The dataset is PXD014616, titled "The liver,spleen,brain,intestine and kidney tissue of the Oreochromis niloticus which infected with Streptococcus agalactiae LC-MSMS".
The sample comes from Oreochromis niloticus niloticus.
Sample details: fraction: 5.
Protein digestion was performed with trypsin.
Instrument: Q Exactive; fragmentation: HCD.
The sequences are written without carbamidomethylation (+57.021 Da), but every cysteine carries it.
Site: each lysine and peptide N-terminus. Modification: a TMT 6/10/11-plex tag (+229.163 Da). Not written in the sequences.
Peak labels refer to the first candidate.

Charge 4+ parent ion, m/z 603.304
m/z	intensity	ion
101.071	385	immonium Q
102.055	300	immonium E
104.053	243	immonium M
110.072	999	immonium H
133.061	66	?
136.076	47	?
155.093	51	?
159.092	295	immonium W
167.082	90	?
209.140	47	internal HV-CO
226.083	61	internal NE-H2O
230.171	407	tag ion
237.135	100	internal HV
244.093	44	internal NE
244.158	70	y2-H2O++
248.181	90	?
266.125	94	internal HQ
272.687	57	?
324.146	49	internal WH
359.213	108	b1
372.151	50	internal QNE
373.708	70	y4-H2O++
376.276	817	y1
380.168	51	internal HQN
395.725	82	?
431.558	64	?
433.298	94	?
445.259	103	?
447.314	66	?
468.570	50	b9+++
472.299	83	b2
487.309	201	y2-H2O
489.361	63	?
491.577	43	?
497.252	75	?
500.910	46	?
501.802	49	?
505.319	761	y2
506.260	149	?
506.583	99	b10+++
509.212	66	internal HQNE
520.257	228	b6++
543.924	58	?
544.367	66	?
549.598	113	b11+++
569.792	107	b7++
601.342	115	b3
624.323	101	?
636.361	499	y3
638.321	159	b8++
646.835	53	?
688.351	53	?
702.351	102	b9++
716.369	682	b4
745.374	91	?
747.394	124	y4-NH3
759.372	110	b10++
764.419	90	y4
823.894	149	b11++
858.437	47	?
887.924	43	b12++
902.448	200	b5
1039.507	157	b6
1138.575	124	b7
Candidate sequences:
1) ELEDWHVHQNEQMEK - 99%
PTMs: only the fixed ones | Chemical formula: C99[13C]8H162N26[15N]2O33S | Bond coverage: 14 of 14 | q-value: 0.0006 | Precursor neutral mass: 2409.187 Da | Order not fixed by the main ion series: none